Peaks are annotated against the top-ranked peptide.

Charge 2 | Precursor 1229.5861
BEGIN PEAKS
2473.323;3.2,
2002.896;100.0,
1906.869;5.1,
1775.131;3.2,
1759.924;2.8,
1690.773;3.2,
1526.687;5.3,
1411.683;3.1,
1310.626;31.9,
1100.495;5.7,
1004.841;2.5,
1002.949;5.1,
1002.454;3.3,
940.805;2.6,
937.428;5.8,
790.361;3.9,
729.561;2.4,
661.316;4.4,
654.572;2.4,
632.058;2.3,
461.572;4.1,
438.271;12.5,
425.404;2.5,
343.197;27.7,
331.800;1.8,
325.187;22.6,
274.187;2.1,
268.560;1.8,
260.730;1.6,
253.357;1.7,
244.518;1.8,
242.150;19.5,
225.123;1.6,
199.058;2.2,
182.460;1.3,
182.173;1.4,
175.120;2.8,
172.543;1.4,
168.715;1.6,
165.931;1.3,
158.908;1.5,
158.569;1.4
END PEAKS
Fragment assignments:
y1 +R	175.120
y2 +V	274.187
y5 +EEE	661.316
y6 +E	790.361
y7 +F	937.428
y8 +Y	1100.495
y10 +PL	1310.626
y11 +T	1411.683
y12 +D	1526.687
y16	2002.896
b2 +IQ	242.150
b3 +T	343.197
b2-NH3	225.123
b3-H2O	325.187
b4-H2O	438.271
ID: IQTLPSEYDTPLYFEEEEVR, secure, 99%
PTMs: none; Intensity explained: 79%; Cleavages seen: 12 of 19; Protein: Actin-histidine N-methyltransferase (Setd3, Q91WC0); Organism: Mus musculus

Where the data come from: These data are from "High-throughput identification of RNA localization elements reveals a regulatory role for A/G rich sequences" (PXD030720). The biological material was derived from Mus musculus. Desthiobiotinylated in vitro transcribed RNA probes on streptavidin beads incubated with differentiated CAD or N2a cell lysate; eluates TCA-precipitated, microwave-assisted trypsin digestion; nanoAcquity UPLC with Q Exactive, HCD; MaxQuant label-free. Sample conditions: material: RNA pull-down eluate from differentiated neuronal cell lysate; extract: desthiobiotinylated RNA affinity purification. For digestion, trypsin was used. The instrument was Q Exactive HF. Fragment m/z values are singly charged equivalents where a charge could be assigned, and as recorded otherwise.